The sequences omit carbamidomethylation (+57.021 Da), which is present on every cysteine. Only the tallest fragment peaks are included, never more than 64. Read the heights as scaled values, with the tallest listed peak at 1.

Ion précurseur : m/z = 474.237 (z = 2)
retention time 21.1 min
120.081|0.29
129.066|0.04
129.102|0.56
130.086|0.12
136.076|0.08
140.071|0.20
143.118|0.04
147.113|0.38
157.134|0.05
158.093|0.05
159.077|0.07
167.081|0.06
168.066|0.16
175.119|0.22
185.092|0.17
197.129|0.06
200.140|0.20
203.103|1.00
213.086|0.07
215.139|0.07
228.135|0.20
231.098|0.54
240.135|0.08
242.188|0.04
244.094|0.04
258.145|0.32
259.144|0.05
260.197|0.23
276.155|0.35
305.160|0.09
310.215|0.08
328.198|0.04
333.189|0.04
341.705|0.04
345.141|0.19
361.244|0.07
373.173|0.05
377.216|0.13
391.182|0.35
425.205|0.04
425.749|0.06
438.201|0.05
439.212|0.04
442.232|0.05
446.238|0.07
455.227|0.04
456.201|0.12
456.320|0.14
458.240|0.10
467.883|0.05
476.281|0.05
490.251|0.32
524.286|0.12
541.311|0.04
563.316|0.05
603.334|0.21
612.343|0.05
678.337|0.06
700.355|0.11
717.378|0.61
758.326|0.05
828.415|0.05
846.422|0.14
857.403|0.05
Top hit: TENIVDEK
Confidence in the match: 0.99
Mods: none | Chemical formula: C39H66N10O17 | Calculated mass: 946.4607 Da | Bond coverage: 7 of 7 | Protein match: C3/C5 convertase (LOC127363596, A0A8C4EH92) | Position in protein: 641-648 | Organism: Dicentrarchus labrax | Neutral mass: 946.459 Da | Residues the ladder does not order: none
Annotated peaks:
ion	m/z
y1-H2O	129.102
y1-NH3	130.086
y1	147.113
int(NI-CO)	200.140
a2	203.103
b2-H2O	213.086
int(NI)	228.135
b2	231.098
int(EN)	244.094
y2-H2O	258.145
y2	276.155
b3	345.141
y3-H2O	373.173
y3	391.182
int(NIVD)	442.232
y4	490.251
y5	603.334
y6-NH3	700.355
y6	717.378
y7-H2O	828.415
y7	846.422

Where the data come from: Source organism: Dicentrarchus labrax. Conditions of this sample: material: blood serum. The proteins had been digested by trypsin. The spectra were recorded on Orbitrap Exploris 480.